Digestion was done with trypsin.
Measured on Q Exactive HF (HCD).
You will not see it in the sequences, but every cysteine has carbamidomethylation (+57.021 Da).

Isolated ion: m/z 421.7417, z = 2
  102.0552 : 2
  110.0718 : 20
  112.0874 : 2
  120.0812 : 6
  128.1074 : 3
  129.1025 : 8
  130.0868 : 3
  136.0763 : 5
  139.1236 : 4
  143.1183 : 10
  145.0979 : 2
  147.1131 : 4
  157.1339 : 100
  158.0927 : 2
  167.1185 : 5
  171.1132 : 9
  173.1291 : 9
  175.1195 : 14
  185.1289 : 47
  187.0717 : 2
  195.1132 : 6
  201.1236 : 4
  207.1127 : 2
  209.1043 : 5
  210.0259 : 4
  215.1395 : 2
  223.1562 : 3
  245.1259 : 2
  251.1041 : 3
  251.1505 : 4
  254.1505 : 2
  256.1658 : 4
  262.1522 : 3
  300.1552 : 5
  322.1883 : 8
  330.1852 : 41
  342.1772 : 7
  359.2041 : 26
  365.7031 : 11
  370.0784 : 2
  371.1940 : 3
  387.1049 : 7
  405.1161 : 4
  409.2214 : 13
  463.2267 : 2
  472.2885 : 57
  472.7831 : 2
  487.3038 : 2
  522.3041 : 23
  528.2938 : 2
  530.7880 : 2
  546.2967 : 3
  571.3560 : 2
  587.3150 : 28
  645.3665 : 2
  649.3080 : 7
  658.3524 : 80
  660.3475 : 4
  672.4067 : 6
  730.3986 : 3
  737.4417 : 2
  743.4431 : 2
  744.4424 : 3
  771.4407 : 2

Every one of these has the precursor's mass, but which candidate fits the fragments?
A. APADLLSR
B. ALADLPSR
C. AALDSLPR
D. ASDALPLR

The answer is B. The number of matched b and y ions is 3 for A, 10 for B, 6 for C and 2 for D.

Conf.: 99%
Ions assigned:
175.1195 y1 +R
262.1522 y2 +S
359.2041 y3 +P
472.2885 y4 +L
587.3150 y5 +D
658.3524 y6 +A
771.4407 y7 +L
185.1289 b2 +AL
256.1658 b3 +A
371.1940 b4 +D
158.0927 y1-NH3
245.1259 y2-NH3
342.1772 y3-NH3
167.1185 b2-H2O
157.1339 a2
187.0717 internal AD
300.1552 internal LAD
112.0874 Imm-R-NH3